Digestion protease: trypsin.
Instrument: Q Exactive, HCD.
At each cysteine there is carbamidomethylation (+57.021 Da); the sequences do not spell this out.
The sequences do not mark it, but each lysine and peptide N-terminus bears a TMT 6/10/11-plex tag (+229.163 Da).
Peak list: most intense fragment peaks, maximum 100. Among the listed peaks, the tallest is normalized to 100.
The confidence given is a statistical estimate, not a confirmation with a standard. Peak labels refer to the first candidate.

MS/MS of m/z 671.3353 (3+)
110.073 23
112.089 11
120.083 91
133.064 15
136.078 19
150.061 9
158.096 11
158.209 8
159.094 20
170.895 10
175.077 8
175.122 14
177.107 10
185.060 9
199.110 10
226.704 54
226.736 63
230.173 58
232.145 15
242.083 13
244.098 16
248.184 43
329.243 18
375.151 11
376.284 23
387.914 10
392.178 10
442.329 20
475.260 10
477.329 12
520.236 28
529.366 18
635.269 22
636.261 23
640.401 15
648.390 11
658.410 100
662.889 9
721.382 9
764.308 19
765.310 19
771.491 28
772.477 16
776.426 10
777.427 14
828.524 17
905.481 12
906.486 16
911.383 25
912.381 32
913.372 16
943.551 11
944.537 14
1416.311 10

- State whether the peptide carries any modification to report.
  No, there is none to report.

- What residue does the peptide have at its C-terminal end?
  That is arginine (R).

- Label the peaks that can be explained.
  * 175.122 = y1
* 232.145 = y2
* 392.178 = y3
* 520.236 = y4
* 635.269 = y5
* 764.308 = y6
* 911.383 = y7
* 329.243 = b1
* 442.329 = b2
* 529.366 = b3
* 658.410 = b4
* 771.491 = b5
* 828.524 = b6
* 943.551 = b7
* 158.096 = y1-NH3
* 375.151 = y3-NH3
* 640.401 = b4-H2O
* 244.098 = internal-DQ
* 112.089 = R-NH3 immonium
* 120.083 = F immonium
* 230.173 = whole tag

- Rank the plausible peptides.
  VISELGDSAFEDQCGR
Match probability: 0.99
Alternatives: none

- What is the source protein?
  Beta carbonic anhydrase 1, chloroplastic (BCA1, P27140), residues 264 to 279; number of other genes with the same peptide: 2.